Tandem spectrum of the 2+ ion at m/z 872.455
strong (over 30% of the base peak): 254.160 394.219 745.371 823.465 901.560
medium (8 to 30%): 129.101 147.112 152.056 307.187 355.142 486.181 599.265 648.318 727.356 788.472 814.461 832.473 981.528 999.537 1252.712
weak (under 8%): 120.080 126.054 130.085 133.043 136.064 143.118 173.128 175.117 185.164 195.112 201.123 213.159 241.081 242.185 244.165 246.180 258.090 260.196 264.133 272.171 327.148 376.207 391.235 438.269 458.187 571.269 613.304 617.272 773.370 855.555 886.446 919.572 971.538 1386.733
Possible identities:
1) RPAS(ph)PALLLPPC(cam)MLK (almost certain, 99%)
Modifications: phosphorylation on S4 and carbamidomethylation on C12 | Chemical formula: C75H131N20O21PS2 | Monoisotopic mass: 1742.8977 Da | Explained intensity: 79% | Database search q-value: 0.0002 | Species: Homo sapiens | Observed mass: 1742.895 Da
What each peak is: y1-H2O = 129.10, y1-NH3 = 130.09, Imm-C(cam) = 133.04, y1 = 147.11, internal PP = 195.11, y2-H2O = 242.19, b2 = 254.16, internal PC(cam) = 258.09, y2 = 260.20, b3-H2O = 307.19, internal PPC(cam) = 355.14, y3 = 391.24, b4-H3PO4 = 394.22, internal PPC(cam)M = 486.18, internal PPC(cam)ML = 599.27, internal PAS(ph)PAL = 617.27, y5 = 648.32, y6 = 745.37, b7 = 773.37, b8-H3PO4 = 788.47, precursor-H3PO4++ = 823.47, b8 = 886.45, b9-H3PO4 = 901.56, y8 = 971.54, b9-H2O = 981.53, b9 = 999.54, y11 = 1252.71, b13-H3PO4 = 1386.73

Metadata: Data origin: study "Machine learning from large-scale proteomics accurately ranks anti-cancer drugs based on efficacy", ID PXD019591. Organism of origin: Homo sapiens. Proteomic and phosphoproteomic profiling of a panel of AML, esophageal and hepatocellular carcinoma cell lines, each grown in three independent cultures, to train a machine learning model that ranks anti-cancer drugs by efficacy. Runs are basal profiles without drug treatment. The sample: material: cancer cell line. The peptides come from proteins digested with trypsin. MS/MS acquired on Q Exactive Plus.